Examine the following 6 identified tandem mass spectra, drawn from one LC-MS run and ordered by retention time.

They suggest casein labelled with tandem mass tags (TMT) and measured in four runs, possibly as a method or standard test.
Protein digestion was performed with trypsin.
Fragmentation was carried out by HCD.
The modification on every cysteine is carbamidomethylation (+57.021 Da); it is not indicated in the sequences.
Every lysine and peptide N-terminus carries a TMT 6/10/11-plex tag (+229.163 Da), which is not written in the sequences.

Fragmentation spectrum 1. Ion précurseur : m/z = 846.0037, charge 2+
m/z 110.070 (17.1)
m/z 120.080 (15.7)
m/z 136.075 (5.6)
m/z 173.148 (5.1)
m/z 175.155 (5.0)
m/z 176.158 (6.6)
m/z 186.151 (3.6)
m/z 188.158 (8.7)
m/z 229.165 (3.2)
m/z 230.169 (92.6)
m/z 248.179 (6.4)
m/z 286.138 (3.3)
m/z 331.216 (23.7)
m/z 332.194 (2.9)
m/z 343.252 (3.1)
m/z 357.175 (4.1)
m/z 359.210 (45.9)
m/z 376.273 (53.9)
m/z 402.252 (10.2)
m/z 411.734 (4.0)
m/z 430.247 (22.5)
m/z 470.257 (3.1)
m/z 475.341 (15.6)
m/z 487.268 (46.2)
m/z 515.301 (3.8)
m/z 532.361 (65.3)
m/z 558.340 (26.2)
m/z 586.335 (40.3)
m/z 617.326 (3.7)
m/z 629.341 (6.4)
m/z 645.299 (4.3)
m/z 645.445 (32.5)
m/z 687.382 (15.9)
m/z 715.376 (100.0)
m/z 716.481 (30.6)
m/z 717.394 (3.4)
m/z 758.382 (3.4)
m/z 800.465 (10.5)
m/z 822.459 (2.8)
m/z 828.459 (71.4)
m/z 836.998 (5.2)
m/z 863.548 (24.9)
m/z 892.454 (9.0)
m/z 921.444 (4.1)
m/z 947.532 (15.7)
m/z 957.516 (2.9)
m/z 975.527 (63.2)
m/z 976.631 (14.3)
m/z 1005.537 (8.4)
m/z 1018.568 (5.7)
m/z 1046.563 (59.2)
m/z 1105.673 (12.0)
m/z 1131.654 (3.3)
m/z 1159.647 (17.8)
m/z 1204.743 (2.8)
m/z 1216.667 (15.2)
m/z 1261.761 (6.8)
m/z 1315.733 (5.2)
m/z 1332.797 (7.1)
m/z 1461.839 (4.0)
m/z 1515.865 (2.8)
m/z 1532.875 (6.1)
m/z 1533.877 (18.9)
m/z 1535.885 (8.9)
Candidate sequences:
* EAGVELFAIGVK | 0.99
Mass error: -8.4 ppm; Observed mass: 1689.993 Da
Peak annotations:
m/z 110.070 (17.1) [?]
m/z 120.080 (15.7) [imm(F)]
m/z 136.075 (5.6) [?]
m/z 173.148 (5.1) [?]
m/z 175.155 (5.0) [?]
m/z 176.158 (6.6) [?]
m/z 186.151 (3.6) [?]
m/z 188.158 (8.7) [?]
m/z 229.165 (3.2) [?]
m/z 230.169 (92.6) [cleaved tag]
m/z 248.179 (6.4) [?]
m/z 286.138 (3.3) [internal-GVE]
m/z 331.216 (23.7) [a1+]
m/z 332.194 (2.9) [internal-LFA]
m/z 343.252 (3.1) [?]
m/z 357.175 (4.1) [internal-AGVE]
m/z 359.210 (45.9) [b1+]
m/z 376.273 (53.9) [y1+]
m/z 402.252 (10.2) [a2+]
m/z 411.734 (4.0) [?]
m/z 430.247 (22.5) [b2+]
m/z 470.257 (3.1) [?]
m/z 475.341 (15.6) [y2+]
m/z 487.268 (46.2) [b3+]
m/z 515.301 (3.8) [?]
m/z 532.361 (65.3) [y3+]
m/z 558.340 (26.2) [a4+]
m/z 586.335 (40.3) [b4+]
m/z 617.326 (3.7) [?]
m/z 629.341 (6.4) [?]
m/z 645.299 (4.3) [?]
m/z 645.445 (32.5) [y4+]
m/z 687.382 (15.9) [a5+]
m/z 715.376 (100.0) [b5+]
m/z 716.481 (30.6) [y5+]
m/z 717.394 (3.4) [?]
m/z 758.382 (3.4) [?]
m/z 800.465 (10.5) [a6+]
m/z 822.459 (2.8) [?]
m/z 828.459 (71.4) [b6+]
m/z 836.998 (5.2) [parent-H2O++]
m/z 863.548 (24.9) [y6+]
m/z 892.454 (9.0) [?]
m/z 921.444 (4.1) [?]
m/z 947.532 (15.7) [a7+]
m/z 957.516 (2.9) [b7-H2O+]
m/z 975.527 (63.2) [b7+]
m/z 976.631 (14.3) [y7+]
m/z 1005.537 (8.4) [?]
m/z 1018.568 (5.7) [a8+]
m/z 1046.563 (59.2) [b8+]
m/z 1105.673 (12.0) [y8+]
m/z 1131.654 (3.3) [a9+]
m/z 1159.647 (17.8) [b9+]
m/z 1204.743 (2.8) [y9+]
m/z 1216.667 (15.2) [b10+]
m/z 1261.761 (6.8) [y10+]
m/z 1315.733 (5.2) [b11+]
m/z 1332.797 (7.1) [y11+]
m/z 1461.839 (4.0) [?]
m/z 1515.865 (2.8) [?]
m/z 1532.875 (6.1) [?]
m/z 1533.877 (18.9) [?]
m/z 1535.885 (8.9) [?]

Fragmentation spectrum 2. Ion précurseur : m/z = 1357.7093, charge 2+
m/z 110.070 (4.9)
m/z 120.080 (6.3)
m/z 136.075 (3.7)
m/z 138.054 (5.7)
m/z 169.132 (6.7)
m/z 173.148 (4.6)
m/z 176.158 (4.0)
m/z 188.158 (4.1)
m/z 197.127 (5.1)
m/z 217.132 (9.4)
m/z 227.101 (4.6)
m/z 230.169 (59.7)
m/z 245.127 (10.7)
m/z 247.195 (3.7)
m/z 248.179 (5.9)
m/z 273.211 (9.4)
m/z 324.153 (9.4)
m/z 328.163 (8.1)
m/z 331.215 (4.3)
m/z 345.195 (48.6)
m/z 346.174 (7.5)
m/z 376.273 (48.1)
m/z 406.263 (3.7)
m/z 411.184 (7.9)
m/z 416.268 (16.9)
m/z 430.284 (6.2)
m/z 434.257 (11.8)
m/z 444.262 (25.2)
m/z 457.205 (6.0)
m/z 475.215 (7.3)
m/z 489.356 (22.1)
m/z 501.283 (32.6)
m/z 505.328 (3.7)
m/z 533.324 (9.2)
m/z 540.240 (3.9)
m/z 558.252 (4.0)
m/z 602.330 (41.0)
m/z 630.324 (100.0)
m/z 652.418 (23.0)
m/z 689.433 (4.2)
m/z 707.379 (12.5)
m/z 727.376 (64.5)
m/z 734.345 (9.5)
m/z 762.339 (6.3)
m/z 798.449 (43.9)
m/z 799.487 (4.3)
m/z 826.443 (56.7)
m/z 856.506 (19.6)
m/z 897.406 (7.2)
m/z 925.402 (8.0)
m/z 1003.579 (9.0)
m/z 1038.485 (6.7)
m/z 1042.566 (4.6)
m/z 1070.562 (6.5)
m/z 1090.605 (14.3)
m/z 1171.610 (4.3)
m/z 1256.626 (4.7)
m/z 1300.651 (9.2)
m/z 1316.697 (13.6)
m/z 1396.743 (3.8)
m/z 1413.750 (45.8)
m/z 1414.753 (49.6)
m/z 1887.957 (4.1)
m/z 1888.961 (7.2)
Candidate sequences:
* DVGEPVPFTEPPESFGFYIK as its M+1 isotope | 0.90
Observed mass: 2713.404 Da (M+1 peak)
Peak annotations:
m/z 110.070 (4.9) [?]
m/z 120.080 (6.3) [imm(F)]
m/z 136.075 (3.7) [imm(Y)]
m/z 138.054 (5.7) [?]
m/z 169.132 (6.7) [internal-PV-CO]
m/z 173.148 (4.6) [?]
m/z 176.158 (4.0) [?]
m/z 188.158 (4.1) [?]
m/z 197.127 (5.1) [internal-PV]
m/z 217.132 (9.4) [internal-PF-CO]
m/z 227.101 (4.6) [internal-EP]
m/z 230.169 (59.7) [cleaved tag]
m/z 245.127 (10.7) [internal-PF]
m/z 247.195 (3.7) [?]
m/z 248.179 (5.9) [?]
m/z 273.211 (9.4) [?]
m/z 324.153 (9.4) [internal-EPP]
m/z 328.163 (8.1) [internal-PFT-H2O]
m/z 331.215 (4.3) [?]
m/z 345.195 (48.6) [b1+]
m/z 346.174 (7.5) [internal-PFT]
m/z 376.273 (48.1) [y1+]
m/z 406.263 (3.7) [?]
m/z 411.184 (7.9) [internal-PPES]
m/z 416.268 (16.9) [a2+]
m/z 430.284 (6.2) [?]
m/z 434.257 (11.8) [?]
m/z 444.262 (25.2) [b2+]
m/z 457.205 (6.0) [?]
m/z 475.215 (7.3) [internal-PFTE]
m/z 489.356 (22.1) [y2+]
m/z 501.283 (32.6) [b3+]
m/z 505.328 (3.7) [?]
m/z 533.324 (9.2) [?]
m/z 540.240 (3.9) [?]
m/z 558.252 (4.0) [internal-PPESF]
m/z 602.330 (41.0) [a4+]
m/z 630.324 (100.0) [b4+]
m/z 652.418 (23.0) [y3+]
m/z 689.433 (4.2) [?]
m/z 707.379 (12.5) [y10++]
m/z 727.376 (64.5) [b5+]
m/z 734.345 (9.5) [?]
m/z 762.339 (6.3) [?]
m/z 798.449 (43.9) [a6+]
m/z 799.487 (4.3) [y4+]
m/z 826.443 (56.7) [b6+]
m/z 856.506 (19.6) [y5+]
m/z 897.406 (7.2) [?]
m/z 925.402 (8.0) [?]
m/z 1003.579 (9.0) [y6+]
m/z 1038.485 (6.7) [?]
m/z 1042.566 (4.6) [a8+]
m/z 1070.562 (6.5) [b8+]
m/z 1090.605 (14.3) [y7+]
m/z 1171.610 (4.3) [b9+]
m/z 1256.626 (4.7) [?]
m/z 1300.651 (9.2) [b10+]
m/z 1316.697 (13.6) [y9+]
m/z 1396.743 (3.8) [?]
m/z 1413.750 (45.8) [y10+]
m/z 1414.753 (49.6) [y10+ isotope]
m/z 1887.957 (4.1) [y14+]
m/z 1888.961 (7.2) [y14+ isotope]

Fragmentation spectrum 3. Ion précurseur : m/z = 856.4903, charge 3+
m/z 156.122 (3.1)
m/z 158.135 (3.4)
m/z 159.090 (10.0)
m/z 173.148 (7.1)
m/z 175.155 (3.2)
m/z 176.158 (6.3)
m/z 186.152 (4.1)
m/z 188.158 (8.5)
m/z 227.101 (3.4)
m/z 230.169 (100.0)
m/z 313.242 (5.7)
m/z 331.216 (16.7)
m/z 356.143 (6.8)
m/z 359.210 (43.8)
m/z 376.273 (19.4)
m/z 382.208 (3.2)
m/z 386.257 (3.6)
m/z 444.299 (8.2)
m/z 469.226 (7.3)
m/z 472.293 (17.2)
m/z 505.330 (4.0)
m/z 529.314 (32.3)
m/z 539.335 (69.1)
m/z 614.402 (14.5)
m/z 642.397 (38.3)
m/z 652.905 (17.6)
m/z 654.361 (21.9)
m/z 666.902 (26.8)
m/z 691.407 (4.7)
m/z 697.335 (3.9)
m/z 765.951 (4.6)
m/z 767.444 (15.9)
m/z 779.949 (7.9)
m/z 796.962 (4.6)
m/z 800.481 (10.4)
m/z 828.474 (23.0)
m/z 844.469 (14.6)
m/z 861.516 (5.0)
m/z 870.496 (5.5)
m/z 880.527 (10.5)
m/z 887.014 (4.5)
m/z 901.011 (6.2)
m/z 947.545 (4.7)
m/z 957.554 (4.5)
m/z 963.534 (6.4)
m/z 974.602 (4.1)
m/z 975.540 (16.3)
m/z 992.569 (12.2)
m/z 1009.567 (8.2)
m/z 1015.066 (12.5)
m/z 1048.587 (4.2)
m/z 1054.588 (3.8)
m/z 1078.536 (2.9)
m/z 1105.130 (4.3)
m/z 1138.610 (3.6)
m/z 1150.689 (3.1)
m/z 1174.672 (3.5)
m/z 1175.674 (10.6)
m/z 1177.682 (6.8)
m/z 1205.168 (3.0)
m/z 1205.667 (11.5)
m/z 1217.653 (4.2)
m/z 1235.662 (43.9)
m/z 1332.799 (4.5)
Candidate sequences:
* EIGLWFKPEELIDYK | 0.99
Mass error: -6.4 ppm; Observed mass: 2566.449 Da
Peak annotations:
m/z 156.122 (3.1) [?]
m/z 158.135 (3.4) [?]
m/z 159.090 (10.0) [imm(W)]
m/z 173.148 (7.1) [?]
m/z 175.155 (3.2) [?]
m/z 176.158 (6.3) [?]
m/z 186.152 (4.1) [?]
m/z 188.158 (8.5) [?]
m/z 227.101 (3.4) [internal-PE]
m/z 230.169 (100.0) [cleaved tag]
m/z 313.242 (5.7) [?]
m/z 331.216 (16.7) [a1+]
m/z 356.143 (6.8) [internal-PEE]
m/z 359.210 (43.8) [b1+]
m/z 376.273 (19.4) [y1+]
m/z 382.208 (3.2) [?]
m/z 386.257 (3.6) [?]
m/z 444.299 (8.2) [a2+]
m/z 469.226 (7.3) [internal-PEEL]
m/z 472.293 (17.2) [b2+]
m/z 505.330 (4.0) [internal-FK]
m/z 529.314 (32.3) [b3+]
m/z 539.335 (69.1) [y2+]
m/z 614.402 (14.5) [a4+]
m/z 642.397 (38.3) [b4+]
m/z 652.905 (17.6) [?]
m/z 654.361 (21.9) [y3+]
m/z 666.902 (26.8) [b7++]
m/z 691.407 (4.7) [internal-WFK]
m/z 697.335 (3.9) [internal-PEELID]
m/z 765.951 (4.6) [?]
m/z 767.444 (15.9) [y4+]
m/z 779.949 (7.9) [b9++]
m/z 796.962 (4.6) [y9++]
m/z 800.481 (10.4) [a5+]
m/z 828.474 (23.0) [b5+]
m/z 844.469 (14.6) [b10++]
m/z 861.516 (5.0) [?]
m/z 870.496 (5.5) [y10++]
m/z 880.527 (10.5) [y5+]
m/z 887.014 (4.5) [?]
m/z 901.011 (6.2) [b11++]
m/z 947.545 (4.7) [a6+]
m/z 957.554 (4.5) [b12++]
m/z 963.534 (6.4) [y11++]
m/z 974.602 (4.1) [?]
m/z 975.540 (16.3) [b6+]
m/z 992.569 (12.2) [?]
m/z 1009.567 (8.2) [y6+]
m/z 1015.066 (12.5) [b13++]
m/z 1048.587 (4.2) [y13++]
m/z 1054.588 (3.8) [?]
m/z 1078.536 (2.9) [?]
m/z 1105.130 (4.3) [y14++]
m/z 1138.610 (3.6) [y7+]
m/z 1150.689 (3.1) [?]
m/z 1174.672 (3.5) [?]
m/z 1175.674 (10.6) [?]
m/z 1177.682 (6.8) [?]
m/z 1205.168 (3.0) [?]
m/z 1205.667 (11.5) [?]
m/z 1217.653 (4.2) [y8-H2O+]
m/z 1235.662 (43.9) [y8+]
m/z 1332.799 (4.5) [b7+]

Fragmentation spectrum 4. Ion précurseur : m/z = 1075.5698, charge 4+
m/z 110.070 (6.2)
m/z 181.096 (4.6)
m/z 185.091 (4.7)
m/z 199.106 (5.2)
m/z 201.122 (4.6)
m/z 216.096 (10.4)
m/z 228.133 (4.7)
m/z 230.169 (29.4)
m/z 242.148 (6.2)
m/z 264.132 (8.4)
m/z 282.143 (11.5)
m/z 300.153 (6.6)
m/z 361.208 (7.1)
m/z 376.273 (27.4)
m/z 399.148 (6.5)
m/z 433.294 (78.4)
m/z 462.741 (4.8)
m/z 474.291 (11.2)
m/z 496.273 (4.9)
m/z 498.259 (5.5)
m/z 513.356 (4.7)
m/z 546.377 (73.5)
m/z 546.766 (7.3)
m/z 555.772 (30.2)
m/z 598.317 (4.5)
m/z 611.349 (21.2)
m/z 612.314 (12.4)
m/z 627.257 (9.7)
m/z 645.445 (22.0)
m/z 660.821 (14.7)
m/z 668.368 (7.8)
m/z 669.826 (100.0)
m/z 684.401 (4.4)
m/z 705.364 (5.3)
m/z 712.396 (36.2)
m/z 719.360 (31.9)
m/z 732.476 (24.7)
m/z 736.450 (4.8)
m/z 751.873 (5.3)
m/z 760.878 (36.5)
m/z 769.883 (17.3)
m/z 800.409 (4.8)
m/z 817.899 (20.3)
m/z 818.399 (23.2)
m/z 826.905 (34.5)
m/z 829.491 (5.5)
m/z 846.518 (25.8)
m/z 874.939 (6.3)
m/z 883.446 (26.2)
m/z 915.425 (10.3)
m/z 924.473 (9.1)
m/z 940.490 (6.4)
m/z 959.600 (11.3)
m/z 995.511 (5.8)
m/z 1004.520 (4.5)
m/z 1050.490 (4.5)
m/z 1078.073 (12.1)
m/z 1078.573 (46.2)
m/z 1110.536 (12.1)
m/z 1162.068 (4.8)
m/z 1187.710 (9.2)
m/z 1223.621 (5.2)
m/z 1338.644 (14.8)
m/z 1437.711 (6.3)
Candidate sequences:
* MIQTPDADLDVTNIIQADEPTTLTTNALDLNSVLGK | 0.90
Mass error: -2.5 ppm; Observed mass: 4298.250 Da
Peak annotations:
m/z 110.070 (6.2) [?]
m/z 181.096 (4.6) [?]
m/z 185.091 (4.7) [?]
m/z 199.106 (5.2) [?]
m/z 201.122 (4.6) [?]
m/z 216.096 (10.4) [?]
m/z 228.133 (4.7) [?]
m/z 230.169 (29.4) [cleaved tag]
m/z 242.148 (6.2) [?]
m/z 264.132 (8.4) [?]
m/z 282.143 (11.5) [?]
m/z 300.153 (6.6) [internal-ADL]
m/z 361.208 (7.1) [b1+]
m/z 376.273 (27.4) [y1+]
m/z 399.148 (6.5) [internal-PDAD]
m/z 433.294 (78.4) [y2+]
m/z 462.741 (4.8) [?]
m/z 474.291 (11.2) [b2+]
m/z 496.273 (4.9) [?]
m/z 498.259 (5.5) [?]
m/z 513.356 (4.7) [?]
m/z 546.377 (73.5) [y3+]
m/z 546.766 (7.3) [?]
m/z 555.772 (30.2) [?]
m/z 598.317 (4.5) [?]
m/z 611.349 (21.2) [?]
m/z 612.314 (12.4) [?]
m/z 627.257 (9.7) [internal-PDADLD]
m/z 645.445 (22.0) [y4+]
m/z 660.821 (14.7) [?]
m/z 668.368 (7.8) [?]
m/z 669.826 (100.0) [?]
m/z 684.401 (4.4) [?]
m/z 705.364 (5.3) [?]
m/z 712.396 (36.2) [?]
m/z 719.360 (31.9) [?]
m/z 732.476 (24.7) [y5+]
m/z 736.450 (4.8) [?]
m/z 751.873 (5.3) [?]
m/z 760.878 (36.5) [?]
m/z 769.883 (17.3) [?]
m/z 800.409 (4.8) [?]
m/z 817.899 (20.3) [?]
m/z 818.399 (23.2) [?]
m/z 826.905 (34.5) [?]
m/z 829.491 (5.5) [y6-NH3+]
m/z 846.518 (25.8) [y6+]
m/z 874.939 (6.3) [?]
m/z 883.446 (26.2) [?]
m/z 915.425 (10.3) [?]
m/z 924.473 (9.1) [?]
m/z 940.490 (6.4) [?]
m/z 959.600 (11.3) [y7+]
m/z 995.511 (5.8) [?]
m/z 1004.520 (4.5) [?]
m/z 1050.490 (4.5) [?]
m/z 1078.073 (12.1) [?]
m/z 1078.573 (46.2) [?]
m/z 1110.536 (12.1) [?]
m/z 1162.068 (4.8) [?]
m/z 1187.710 (9.2) [y9+]
m/z 1223.621 (5.2) [?]
m/z 1338.644 (14.8) [?]
m/z 1437.711 (6.3) [?]

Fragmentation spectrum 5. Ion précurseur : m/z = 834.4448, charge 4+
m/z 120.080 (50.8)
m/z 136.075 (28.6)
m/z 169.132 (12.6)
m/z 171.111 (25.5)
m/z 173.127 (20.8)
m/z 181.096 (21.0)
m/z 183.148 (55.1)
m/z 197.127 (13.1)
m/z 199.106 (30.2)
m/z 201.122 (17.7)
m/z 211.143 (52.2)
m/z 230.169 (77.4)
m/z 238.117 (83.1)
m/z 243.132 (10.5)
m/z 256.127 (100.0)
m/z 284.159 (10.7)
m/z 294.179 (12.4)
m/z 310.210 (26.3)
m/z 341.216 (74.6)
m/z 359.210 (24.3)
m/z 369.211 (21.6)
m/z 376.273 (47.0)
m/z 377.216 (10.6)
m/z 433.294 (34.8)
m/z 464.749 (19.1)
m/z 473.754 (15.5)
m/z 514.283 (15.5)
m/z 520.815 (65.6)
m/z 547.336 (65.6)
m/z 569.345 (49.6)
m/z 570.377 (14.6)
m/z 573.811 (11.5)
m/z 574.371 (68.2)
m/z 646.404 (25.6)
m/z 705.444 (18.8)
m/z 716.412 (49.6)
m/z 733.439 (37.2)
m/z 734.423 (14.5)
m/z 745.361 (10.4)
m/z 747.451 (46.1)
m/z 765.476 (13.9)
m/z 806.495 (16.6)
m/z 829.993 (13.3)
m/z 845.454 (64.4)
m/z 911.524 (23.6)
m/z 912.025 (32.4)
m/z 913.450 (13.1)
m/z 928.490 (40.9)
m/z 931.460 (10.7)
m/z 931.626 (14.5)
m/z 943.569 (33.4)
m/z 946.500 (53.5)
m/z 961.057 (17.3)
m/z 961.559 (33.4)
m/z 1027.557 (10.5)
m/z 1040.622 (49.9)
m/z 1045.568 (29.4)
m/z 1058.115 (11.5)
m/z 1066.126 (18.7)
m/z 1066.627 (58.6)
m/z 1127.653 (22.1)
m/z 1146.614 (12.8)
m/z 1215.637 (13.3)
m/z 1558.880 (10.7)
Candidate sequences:
* EPLFETVTSLDSFGNLEVSPPVTVNGK | 0.99
Mass error: -7.5 ppm; Observed mass: 3333.750 Da
Peak annotations:
m/z 120.080 (50.8) [imm(F)]
m/z 136.075 (28.6) [?]
m/z 169.132 (12.6) [?]
m/z 171.111 (25.5) [?]
m/z 173.127 (20.8) [?]
m/z 181.096 (21.0) [?]
m/z 183.148 (55.1) [?]
m/z 197.127 (13.1) [?]
m/z 199.106 (30.2) [?]
m/z 201.122 (17.7) [?]
m/z 211.143 (52.2) [?]
m/z 230.169 (77.4) [cleaved tag]
m/z 238.117 (83.1) [?]
m/z 243.132 (10.5) [?]
m/z 256.127 (100.0) [?]
m/z 284.159 (10.7) [internal-VSP]
m/z 294.179 (12.4) [internal-PPV]
m/z 310.210 (26.3) [?]
m/z 341.216 (74.6) [?]
m/z 359.210 (24.3) [b1+]
m/z 369.211 (21.6) [?]
m/z 376.273 (47.0) [y1+]
m/z 377.216 (10.6) [?]
m/z 433.294 (34.8) [y2+]
m/z 464.749 (19.1) [?]
m/z 473.754 (15.5) [?]
m/z 514.283 (15.5) [?]
m/z 520.815 (65.6) [y8++]
m/z 547.336 (65.6) [y3+]
m/z 569.345 (49.6) [b3+]
m/z 570.377 (14.6) [?]
m/z 573.811 (11.5) [?]
m/z 574.371 (68.2) [?]
m/z 646.404 (25.6) [y4+]
m/z 705.444 (18.8) [?]
m/z 716.412 (49.6) [b4+]
m/z 733.439 (37.2) [?]
m/z 734.423 (14.5) [?]
m/z 745.361 (10.4) [?]
m/z 747.451 (46.1) [y5+]
m/z 765.476 (13.9) [?]
m/z 806.495 (16.6) [?]
m/z 829.993 (13.3) [?]
m/z 845.454 (64.4) [b5+]
m/z 911.524 (23.6) [?]
m/z 912.025 (32.4) [?]
m/z 913.450 (13.1) [?]
m/z 928.490 (40.9) [b6-H2O+]
m/z 931.460 (10.7) [?]
m/z 931.626 (14.5) [?]
m/z 943.569 (33.4) [y7+]
m/z 946.500 (53.5) [b6+]
m/z 961.057 (17.3) [?]
m/z 961.559 (33.4) [?]
m/z 1027.557 (10.5) [b7-H2O+]
m/z 1040.622 (49.9) [y8+]
m/z 1045.568 (29.4) [b7+]
m/z 1058.115 (11.5) [?]
m/z 1066.126 (18.7) [?]
m/z 1066.627 (58.6) [?]
m/z 1127.653 (22.1) [y9+]
m/z 1146.614 (12.8) [b8+]
m/z 1215.637 (13.3) [b9-H2O+]
m/z 1558.880 (10.7) [?]

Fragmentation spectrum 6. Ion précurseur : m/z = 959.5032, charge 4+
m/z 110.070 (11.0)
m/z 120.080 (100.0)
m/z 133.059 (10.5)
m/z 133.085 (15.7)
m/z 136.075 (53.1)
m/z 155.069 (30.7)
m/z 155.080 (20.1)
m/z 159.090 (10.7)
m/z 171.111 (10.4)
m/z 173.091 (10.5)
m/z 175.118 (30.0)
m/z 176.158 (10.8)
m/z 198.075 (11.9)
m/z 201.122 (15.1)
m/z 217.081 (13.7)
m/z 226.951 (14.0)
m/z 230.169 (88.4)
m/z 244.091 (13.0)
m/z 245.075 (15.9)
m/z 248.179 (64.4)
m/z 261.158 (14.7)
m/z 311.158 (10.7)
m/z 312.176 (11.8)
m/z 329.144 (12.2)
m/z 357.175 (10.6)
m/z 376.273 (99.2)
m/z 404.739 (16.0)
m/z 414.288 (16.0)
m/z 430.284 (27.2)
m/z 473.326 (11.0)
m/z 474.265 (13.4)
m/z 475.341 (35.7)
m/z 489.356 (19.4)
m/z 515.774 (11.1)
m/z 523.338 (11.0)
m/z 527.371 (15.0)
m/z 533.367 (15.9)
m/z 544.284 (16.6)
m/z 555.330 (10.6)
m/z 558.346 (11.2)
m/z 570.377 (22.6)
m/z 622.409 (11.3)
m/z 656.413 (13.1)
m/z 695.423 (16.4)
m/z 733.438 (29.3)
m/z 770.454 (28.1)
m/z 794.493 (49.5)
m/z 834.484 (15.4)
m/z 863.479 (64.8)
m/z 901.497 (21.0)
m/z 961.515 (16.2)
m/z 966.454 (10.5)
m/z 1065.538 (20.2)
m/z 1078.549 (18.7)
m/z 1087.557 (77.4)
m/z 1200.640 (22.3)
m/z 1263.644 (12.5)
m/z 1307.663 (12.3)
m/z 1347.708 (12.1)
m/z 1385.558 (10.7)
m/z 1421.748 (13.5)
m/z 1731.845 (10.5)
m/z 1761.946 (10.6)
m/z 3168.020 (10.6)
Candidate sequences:
* ALLENMEGLFLAVDEIVDGGVILESDPQQVVHR | 0.90
Mass error: -6.2 ppm; Observed mass: 3833.984 Da
Peak annotations:
m/z 110.070 (11.0) [imm(H)]
m/z 120.080 (100.0) [imm(F)]
m/z 133.059 (10.5) [?]
m/z 133.085 (15.7) [?]
m/z 136.075 (53.1) [?]
m/z 155.069 (30.7) [?]
m/z 155.080 (20.1) [?]
m/z 159.090 (10.7) [?]
m/z 171.111 (10.4) [?]
m/z 173.091 (10.5) [?]
m/z 175.118 (30.0) [y1+]
m/z 176.158 (10.8) [?]
m/z 198.075 (11.9) [?]
m/z 201.122 (15.1) [?]
m/z 217.081 (13.7) [?]
m/z 226.951 (14.0) [?]
m/z 230.169 (88.4) [cleaved tag]
m/z 244.091 (13.0) [?]
m/z 245.075 (15.9) [?]
m/z 248.179 (64.4) [?]
m/z 261.158 (14.7) [?]
m/z 311.158 (10.7) [?]
m/z 312.176 (11.8) [y2+]
m/z 329.144 (12.2) [internal-VDGG]
m/z 357.175 (10.6) [internal-LEN]
m/z 376.273 (99.2) [?]
m/z 404.739 (16.0) [?]
m/z 414.288 (16.0) [b2+]
m/z 430.284 (27.2) [?]
m/z 473.326 (11.0) [?]
m/z 474.265 (13.4) [?]
m/z 475.341 (35.7) [?]
m/z 489.356 (19.4) [?]
m/z 515.774 (11.1) [?]
m/z 523.338 (11.0) [?]
m/z 527.371 (15.0) [b3+]
m/z 533.367 (15.9) [?]
m/z 544.284 (16.6) [?]
m/z 555.330 (10.6) [?]
m/z 558.346 (11.2) [?]
m/z 570.377 (22.6) [?]
m/z 622.409 (11.3) [?]
m/z 656.413 (13.1) [b4+]
m/z 695.423 (16.4) [?]
m/z 733.438 (29.3) [?]
m/z 770.454 (28.1) [b5+]
m/z 794.493 (49.5) [?]
m/z 834.484 (15.4) [?]
m/z 863.479 (64.8) [y7+]
m/z 901.497 (21.0) [b6+]
m/z 961.515 (16.2) [?]
m/z 966.454 (10.5) [?]
m/z 1065.538 (20.2) [y9+]
m/z 1078.549 (18.7) [?]
m/z 1087.557 (77.4) [b8+]
m/z 1200.640 (22.3) [b9+]
m/z 1263.644 (12.5) [?]
m/z 1307.663 (12.3) [y11+]
m/z 1347.708 (12.1) [b10+]
m/z 1385.558 (10.7) [?]
m/z 1421.748 (13.5) [?]
m/z 1731.845 (10.5) [y16-NH3+]
m/z 1761.946 (10.6) [?]
m/z 3168.020 (10.6) [?]